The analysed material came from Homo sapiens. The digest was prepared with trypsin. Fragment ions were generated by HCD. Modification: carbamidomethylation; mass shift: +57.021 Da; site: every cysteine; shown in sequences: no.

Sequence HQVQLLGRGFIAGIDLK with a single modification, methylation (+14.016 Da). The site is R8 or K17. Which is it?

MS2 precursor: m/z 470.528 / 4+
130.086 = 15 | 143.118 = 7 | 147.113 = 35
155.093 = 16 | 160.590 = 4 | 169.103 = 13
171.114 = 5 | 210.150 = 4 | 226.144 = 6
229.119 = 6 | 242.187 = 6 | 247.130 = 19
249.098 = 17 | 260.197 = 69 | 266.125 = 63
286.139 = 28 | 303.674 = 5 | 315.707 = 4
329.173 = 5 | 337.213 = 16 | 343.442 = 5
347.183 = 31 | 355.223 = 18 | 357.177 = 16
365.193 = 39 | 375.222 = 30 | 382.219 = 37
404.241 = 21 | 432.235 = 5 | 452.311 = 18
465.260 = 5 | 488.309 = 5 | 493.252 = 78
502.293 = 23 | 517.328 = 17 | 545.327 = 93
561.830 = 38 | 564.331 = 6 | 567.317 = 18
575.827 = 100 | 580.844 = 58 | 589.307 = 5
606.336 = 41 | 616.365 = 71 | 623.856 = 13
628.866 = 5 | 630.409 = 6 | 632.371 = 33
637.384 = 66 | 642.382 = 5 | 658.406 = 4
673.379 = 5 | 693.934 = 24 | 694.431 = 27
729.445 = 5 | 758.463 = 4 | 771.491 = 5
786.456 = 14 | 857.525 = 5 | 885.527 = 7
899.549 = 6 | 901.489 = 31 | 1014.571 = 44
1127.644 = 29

The peptide is HQVQLLGR(+14.02)GFIAGIDLK; the site is R8. R8, not K17, is consistent with y2 at 260.197, y5 at 545.327 and b10(2+) at 575.827.

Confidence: 0.99
Peak annotations: y1 +K at 147.113 | y2 +L at 260.197 | y3 +D at 375.222 | y4 +I at 488.309 | y5 +G at 545.327 | y6 +A at 616.365 | y7 +I at 729.445 | y11(2+) at 580.844 | y12(2+) +L at 637.384 | y13(2+) +L at 693.934 | b2 +HQ at 266.125 | b3 +V at 365.193 | b4 +Q at 493.252 | b4(2+) at 247.130 | b5 +L at 606.336 | b5(2+) at 303.674 | b9(2+) at 502.293 | b10(2+) +F at 575.827 | b11(2+) +I at 632.371 | y1-NH3 at 130.086 | y2-H2O at 242.187 | y12-NH3(2+) at 628.866 | b2-NH3 at 249.098 | b3-H2O at 347.183 | b5-NH3 at 589.307 | b10-NH3(2+) at 567.317 | b11-NH3(2+) at 623.856 | a4 at 465.260 | internal LG-CO at 143.118 | internal LG at 171.114 | internal ID at 229.119 | internal GID at 286.139 | internal AGID at 357.177 | internal GR(+14.02)GF at 432.235 | y13(2+) isotope at 694.431